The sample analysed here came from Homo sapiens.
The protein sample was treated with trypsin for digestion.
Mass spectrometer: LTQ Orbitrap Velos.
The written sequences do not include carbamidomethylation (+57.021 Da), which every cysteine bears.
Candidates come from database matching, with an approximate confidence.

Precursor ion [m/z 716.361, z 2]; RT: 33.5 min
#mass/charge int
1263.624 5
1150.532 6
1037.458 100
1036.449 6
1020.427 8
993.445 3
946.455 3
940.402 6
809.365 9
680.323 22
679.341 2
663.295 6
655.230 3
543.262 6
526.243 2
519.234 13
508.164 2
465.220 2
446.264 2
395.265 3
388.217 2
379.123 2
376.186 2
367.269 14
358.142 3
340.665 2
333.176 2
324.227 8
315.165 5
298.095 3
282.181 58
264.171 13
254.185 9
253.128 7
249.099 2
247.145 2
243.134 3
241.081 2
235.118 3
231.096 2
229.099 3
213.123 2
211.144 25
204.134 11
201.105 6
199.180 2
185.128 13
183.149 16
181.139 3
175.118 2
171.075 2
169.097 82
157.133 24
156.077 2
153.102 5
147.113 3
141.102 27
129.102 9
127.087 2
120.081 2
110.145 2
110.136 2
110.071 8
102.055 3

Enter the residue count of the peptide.
It has 12 residues.

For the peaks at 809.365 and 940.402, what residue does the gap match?
Measured gap 131.037 versus residue mass 131.040: a match to methionine (M).

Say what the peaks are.
  181.139 y1
  543.262 y4
  680.323 y5
  809.365 y6
  940.402 y7
  1037.458 y8
  519.234 y8²⁺
  1263.624 y10
  169.097 b2
  282.181 b3
  395.265 b4
  1150.532 b10
  526.243 y4-NH3
  663.295 y5-NH3
  1020.427 y8-NH3
  264.171 b3-H2O
  141.102 a2
  254.185 a3
  367.269 a4
  183.149 internal-PL-CO
  201.105 internal-PM-CO
  211.144 internal-PL
  229.099 internal-PM
  298.095 internal-HC
  324.227 internal-PLI
  358.142 internal-PME
  655.230 internal-PMEHC
  102.055 immonium E
  110.071 immonium H

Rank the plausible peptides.
1. APLIPMEHCTTR(+6), 0.99

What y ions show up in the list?
y1, y4, y5, y6, y7, y8 and y10.